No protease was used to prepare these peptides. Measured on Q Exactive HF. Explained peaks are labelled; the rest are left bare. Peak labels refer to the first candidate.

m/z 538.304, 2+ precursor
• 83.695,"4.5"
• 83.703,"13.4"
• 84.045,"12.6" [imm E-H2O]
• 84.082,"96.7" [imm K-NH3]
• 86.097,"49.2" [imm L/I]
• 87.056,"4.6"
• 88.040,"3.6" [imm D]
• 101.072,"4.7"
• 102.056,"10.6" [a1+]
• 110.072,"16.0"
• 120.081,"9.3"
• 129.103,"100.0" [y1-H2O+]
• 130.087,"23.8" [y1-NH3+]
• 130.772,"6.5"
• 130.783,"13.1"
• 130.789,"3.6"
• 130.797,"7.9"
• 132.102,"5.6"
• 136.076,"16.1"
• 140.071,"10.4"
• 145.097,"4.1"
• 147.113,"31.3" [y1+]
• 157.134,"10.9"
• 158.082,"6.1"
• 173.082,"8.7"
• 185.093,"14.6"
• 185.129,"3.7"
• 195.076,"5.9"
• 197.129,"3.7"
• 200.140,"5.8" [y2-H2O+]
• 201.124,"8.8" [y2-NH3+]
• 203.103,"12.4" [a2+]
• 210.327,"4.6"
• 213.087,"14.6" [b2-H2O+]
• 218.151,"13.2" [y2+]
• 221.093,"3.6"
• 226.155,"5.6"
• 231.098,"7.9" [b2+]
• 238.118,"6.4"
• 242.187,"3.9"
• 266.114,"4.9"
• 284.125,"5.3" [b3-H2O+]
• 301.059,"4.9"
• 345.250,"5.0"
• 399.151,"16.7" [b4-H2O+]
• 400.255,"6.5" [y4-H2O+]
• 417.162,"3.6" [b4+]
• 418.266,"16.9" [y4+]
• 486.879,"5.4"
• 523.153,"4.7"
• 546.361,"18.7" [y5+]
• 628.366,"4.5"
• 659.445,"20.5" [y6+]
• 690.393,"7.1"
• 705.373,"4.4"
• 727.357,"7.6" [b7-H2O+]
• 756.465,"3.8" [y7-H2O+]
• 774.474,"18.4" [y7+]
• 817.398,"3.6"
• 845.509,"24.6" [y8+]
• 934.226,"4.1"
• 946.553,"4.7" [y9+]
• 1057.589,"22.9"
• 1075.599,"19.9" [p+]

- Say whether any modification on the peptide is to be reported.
  The answer is no.

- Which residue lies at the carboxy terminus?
  Lysine (K).

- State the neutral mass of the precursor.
  From (m/z − 1.00728) × 2 we get 1074.593 Da.

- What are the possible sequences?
  - ETADLKSLAK [99%]